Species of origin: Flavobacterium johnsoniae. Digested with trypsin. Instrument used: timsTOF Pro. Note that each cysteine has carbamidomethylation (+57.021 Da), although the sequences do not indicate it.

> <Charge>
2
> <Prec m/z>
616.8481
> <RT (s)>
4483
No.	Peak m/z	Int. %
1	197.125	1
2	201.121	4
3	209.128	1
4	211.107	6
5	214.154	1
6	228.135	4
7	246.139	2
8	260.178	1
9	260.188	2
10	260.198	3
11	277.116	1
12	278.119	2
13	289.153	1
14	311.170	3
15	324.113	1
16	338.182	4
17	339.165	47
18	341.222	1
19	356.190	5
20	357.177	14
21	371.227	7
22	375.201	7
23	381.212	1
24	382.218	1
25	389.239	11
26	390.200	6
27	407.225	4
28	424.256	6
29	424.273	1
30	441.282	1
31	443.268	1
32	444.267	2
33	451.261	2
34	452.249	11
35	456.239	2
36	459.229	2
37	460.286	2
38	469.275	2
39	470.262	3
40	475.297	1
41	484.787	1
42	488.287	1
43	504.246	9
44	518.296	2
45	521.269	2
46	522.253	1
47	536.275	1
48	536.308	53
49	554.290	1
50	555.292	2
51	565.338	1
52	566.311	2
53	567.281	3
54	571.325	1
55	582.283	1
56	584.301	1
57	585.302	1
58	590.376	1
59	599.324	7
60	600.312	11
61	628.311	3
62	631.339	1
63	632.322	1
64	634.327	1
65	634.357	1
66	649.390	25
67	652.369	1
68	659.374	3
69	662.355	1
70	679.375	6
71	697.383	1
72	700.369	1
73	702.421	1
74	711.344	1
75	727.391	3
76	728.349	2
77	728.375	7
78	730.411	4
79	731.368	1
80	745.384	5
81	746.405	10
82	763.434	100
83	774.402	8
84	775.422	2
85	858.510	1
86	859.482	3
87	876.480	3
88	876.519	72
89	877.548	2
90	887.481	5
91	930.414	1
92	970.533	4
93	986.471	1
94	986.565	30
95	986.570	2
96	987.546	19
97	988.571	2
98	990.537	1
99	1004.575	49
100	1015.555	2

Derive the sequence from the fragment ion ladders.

The neutral mass of the precursor (m/z 616.8481, 2+) is 1231.682 Da.

y series, C-terminal end first, starting from the mass of water plus a proton (19.018):
y2 260.198: +241.180 = possibly K + L/I (order not shown)
y3 389.239: +129.041 = E
y4 536.308: +147.069 = F
y5 649.390: +113.082 = L/I
y6 763.434: +114.044 = N
y7 876.519: +113.085 = L/I
y8 1004.575: +128.056 = Q
From the last y ion to the intact peptide (MH+): 228.11 = possibly D + L/I, or E + V (order not shown)

The b ladder begins at 1.007 (a proton) and is read from the N-terminus:
b(n) 357.177: +356.170 = an unread stretch
b(n) 470.262: +113.085 = L/I
b(n) 584.301: +114.039 = N
b(n) 697.383: +113.082 = L/I

That gives {228.11}QLNLFE{241.180}; these steps do not settle the rest. Each L may be isoleucine.

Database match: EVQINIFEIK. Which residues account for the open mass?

228.11: EV, 228.111 by calculation
241.180: IK, 241.179 by calculation
The peptide's calculated mass is 1231.681 Da.

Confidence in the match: 99%
Fragment assignments:
y6: 763.434
y7: 876.519
y4: 536.308
y8: 1004.575
b3-H2O: 339.165
y8-H2O: 986.565
y5: 649.390
y8-NH3: 987.546
b3: 357.177
y3: 389.239
b4-H2O: 452.249
y6-NH3: 746.405
int NIFE: 504.246
int NIF: 375.201
y3-H2O: 371.227
b6-H2O: 679.375
b2-H2O: 211.107
int IFE: 390.200
int QIN: 356.190
a2: 201.121
int VQ: 228.135
b5-NH3: 567.281
y2: 260.198
y7-NH3: 859.482
b4: 470.262
y4-H2O: 518.296
int QINI: 469.275
y6++: 382.218
int FE: 277.116
int INIF: 488.287
b6: 697.383
b5: 584.301
y7-H2O: 858.510